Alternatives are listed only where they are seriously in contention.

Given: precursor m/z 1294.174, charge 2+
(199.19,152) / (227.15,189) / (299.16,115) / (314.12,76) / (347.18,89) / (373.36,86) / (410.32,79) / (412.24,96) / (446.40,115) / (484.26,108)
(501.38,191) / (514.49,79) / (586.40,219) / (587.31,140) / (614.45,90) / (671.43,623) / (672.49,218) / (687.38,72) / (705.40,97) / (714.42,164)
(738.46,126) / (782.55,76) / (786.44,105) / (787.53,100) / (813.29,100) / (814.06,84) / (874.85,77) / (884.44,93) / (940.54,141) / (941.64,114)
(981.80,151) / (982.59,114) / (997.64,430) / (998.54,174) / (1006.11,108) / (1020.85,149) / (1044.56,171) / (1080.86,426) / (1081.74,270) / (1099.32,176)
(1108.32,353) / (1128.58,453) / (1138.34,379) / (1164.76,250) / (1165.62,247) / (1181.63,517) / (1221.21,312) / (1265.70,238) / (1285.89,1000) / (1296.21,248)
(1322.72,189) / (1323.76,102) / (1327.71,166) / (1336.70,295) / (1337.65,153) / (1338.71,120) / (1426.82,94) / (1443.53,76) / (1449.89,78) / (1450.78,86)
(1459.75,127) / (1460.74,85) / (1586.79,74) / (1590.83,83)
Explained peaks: [(373.36, "y3 +ILK"), (501.38, "y4 +Q"), (614.45, "y5 +I"), (671.43, "y6 +G"), (786.44, "y7 +D"), (940.54, "y9 +PG"), (997.64, "y10 +G"), (1128.58, "y11 +M"), (1265.70, "y12 +H"), (1336.70, "y13 +A"), (1449.89, "y14 +I"), (1586.79, "y15 +H"), (1080.86, "y20^2"), (227.15, "b2 +LI"), (314.12, "b3 +S"), (1322.72, "b12"), (1459.75, "b13 +H"), (1590.83, "b14 +M"), (1108.32, "b21^2"), (1164.76, "b22^2 +I"), (1221.21, "b23^2 +L"), (484.26, "y4-NH3"), (410.32, "b4-H2O"), (199.19, "a2"), (672.49, "y6+i"), (998.54, "y10+i"), (1323.76, "b12+i"), (1337.65, "y13+i"), (1450.78, "y14+i"), (1460.74, "b13+i")]
Possible sequences:
#1 LISNPTNFNHIAHMGPGDGIQILK (almost certain)
Mods: none | Molecular formula: C115H183N33O33S | Calculated mass: 2586.3377 Da | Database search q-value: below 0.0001 | Source protein: Serine/threonine-protein kinase MRCK alpha (CDC42BPA, Q5VT25) | Position in protein: 1570-1593 | Protein's organism: Homo sapiens

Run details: Sample: Homo sapiens. Experimental condition: strain: HEK; material: cell lysate; extract: GFP-Trap immunoprecipitation, on-bead trypsin/LysC digest; time: 2 days after transfection. Proteins were subjected to digestion with trypsin. Mass spectrometer: Orbitrap Fusion. Fragmentation method: HCD. MS2 resolution: low (0.5 m/z tolerance).